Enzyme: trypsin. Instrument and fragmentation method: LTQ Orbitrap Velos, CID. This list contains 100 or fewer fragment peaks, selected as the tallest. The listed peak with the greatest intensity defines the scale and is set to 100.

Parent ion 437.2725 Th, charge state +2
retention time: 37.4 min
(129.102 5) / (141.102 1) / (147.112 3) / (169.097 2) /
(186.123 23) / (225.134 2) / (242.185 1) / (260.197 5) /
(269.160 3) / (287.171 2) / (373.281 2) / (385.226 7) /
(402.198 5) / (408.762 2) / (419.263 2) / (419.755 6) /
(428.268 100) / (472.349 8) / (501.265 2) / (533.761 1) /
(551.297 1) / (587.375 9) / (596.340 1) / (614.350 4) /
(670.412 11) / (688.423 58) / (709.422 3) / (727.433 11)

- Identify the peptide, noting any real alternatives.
  GKTN[Deamidated]VILK (almost certain)

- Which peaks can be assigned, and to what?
  428.268 -> prec-H2O++; 688.423 -> y6; 186.123 -> b2; 727.433 -> b7; 670.412 -> y6-H2O; 587.375 -> y5; 472.349 -> y4; 129.102 -> y1-H2O; 402.198 -> b4; 260.197 -> y2; 614.350 -> b6; 147.112 -> y1; 709.422 -> b7-H2O; 269.160 -> b3-H2O; 373.281 -> y3; 169.097 -> b2-NH3; 408.762 -> y7++; 287.171 -> b3; 501.265 -> b5; 596.340 -> b6-H2O; 242.185 -> y2-H2O

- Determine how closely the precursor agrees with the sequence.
  The deviation from the calculated m/z of 437.2738 is -3.1 ppm.

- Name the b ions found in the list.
  b2, b3, b4, b5, b6 and b7.